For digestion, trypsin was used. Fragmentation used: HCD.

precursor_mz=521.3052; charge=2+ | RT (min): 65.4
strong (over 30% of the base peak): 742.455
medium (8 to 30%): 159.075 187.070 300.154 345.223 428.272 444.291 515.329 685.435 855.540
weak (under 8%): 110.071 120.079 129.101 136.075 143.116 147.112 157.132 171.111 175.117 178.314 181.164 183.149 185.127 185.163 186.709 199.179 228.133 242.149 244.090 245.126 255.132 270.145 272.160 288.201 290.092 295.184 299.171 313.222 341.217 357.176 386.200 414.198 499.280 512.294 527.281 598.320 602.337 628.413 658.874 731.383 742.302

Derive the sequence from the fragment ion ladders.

The precursor's neutral mass is 1040.596 Da, given m/z 521.3052 and charge 2+.

y-ion series, C-terminus onward, starting at 19.018 (water plus a proton):
y1 175.117: +156.099 = R
y2 288.201: +113.084 = L/I
y3 345.223: +57.022 = G
y4 444.291: +99.068 = V
y5 515.329: +71.038 = A
y6 628.413: +113.084 = L/I
y7 685.435: +57.022 = G
y8 742.455: +57.020 = G
y9 855.540: +113.085 = L/I
Remaining mass between the last y ion and MH+: 186.06 = tentatively W, or A + D, or E + G, order unknown

b series, N-terminal end first, starting from the mass of a proton (1.007):
b? 187.070: +186.063 = tentatively W, or A + D, or E + G, order unknown
b? 300.154: +113.084 = L/I
b? 357.176: +57.022 = G
b? 414.198: +57.022 = G
b? 527.281: +113.083 = L/I
b? 598.320: +71.039 = A

What the steps support is <186.063>LGGLAVGLR; they leave the rest open. L stands for leucine or isoleucine, which have the same mass.

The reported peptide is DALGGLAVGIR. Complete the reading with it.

Gap 186.063 -> DA (186.064)
Calculated mass 1040.598 Da; observed 1040.596 Da.

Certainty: secure, 99%
Ions assigned: 143.116: LG-28 internal | 157.132: AL-28 internal | 159.075: a2 | 171.111: LG internal | 175.117: y1 | 185.127: AL internal | 187.070: b2 | 228.133: LGG internal | 242.149: ALG internal | 272.160: a3 | 288.201: y2 | 299.171: ALGG internal | 300.154: b3 | 341.217: LGGL internal | 345.223: y3 | 357.176: b4 | 386.200: a5 | 414.198: b5 | 428.272: y9^2 | 444.291: y4 | 512.294: precursor-18^2 | 515.329: y5 | 527.281: b6 | 598.320: b7 | 628.413: y6 | 685.435: y7 | 742.455: y8 | 855.540: y9